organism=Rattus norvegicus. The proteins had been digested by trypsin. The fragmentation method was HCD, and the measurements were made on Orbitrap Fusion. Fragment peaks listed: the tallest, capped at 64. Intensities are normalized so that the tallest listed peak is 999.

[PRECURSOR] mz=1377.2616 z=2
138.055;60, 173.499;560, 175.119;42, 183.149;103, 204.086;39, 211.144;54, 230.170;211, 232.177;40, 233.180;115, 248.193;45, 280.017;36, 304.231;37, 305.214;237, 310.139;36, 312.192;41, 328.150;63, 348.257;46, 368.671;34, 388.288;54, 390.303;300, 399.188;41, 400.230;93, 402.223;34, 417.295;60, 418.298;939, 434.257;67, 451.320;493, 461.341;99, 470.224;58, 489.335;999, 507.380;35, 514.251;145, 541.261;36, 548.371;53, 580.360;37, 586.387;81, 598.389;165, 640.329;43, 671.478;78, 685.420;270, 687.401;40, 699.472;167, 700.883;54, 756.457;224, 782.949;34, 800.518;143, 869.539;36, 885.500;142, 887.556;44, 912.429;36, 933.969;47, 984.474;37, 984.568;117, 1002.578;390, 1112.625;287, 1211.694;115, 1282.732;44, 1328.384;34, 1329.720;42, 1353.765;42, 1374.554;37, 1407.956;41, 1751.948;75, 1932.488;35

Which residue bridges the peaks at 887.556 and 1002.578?
The spacing of 115.022 matches aspartate (D), whose residue mass is 115.027.

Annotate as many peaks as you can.
* 451.320 = y1
* 598.389 = y2
* 685.420 = y3
* 756.457 = y4
* 885.500 = y5
* 984.568 = y6
* 1112.625 = y8
* 1211.694 = y9
* 1282.732 = y10
* 1353.765 = y11
* 1751.948 = y15
* 418.298 = b1
* 489.335 = b2
* 586.387 = b3
* 699.472 = b4
* 800.518 = b5
* 887.556 = b6
* 1002.578 = b7
* 1329.720 = b10
* 869.539 = b6-H2O
* 390.303 = a1
* 461.341 = a2
* 671.478 = a4
* 183.149 = internal PI-CO
* 211.144 = internal PI
* 310.139 = internal PTE-H2O
* 312.192 = internal PIT
* 328.150 = internal PTE
* 399.188 = internal PTEA
* 470.224 = internal PTEAA
* 514.251 = internal PITSD
* 541.261 = internal PTEAAA
* 305.214 = whole tag

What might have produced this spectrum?
[TMTpro]-LAPITSDPTEAAAVGAVEASFK[TMTpro] (0.99)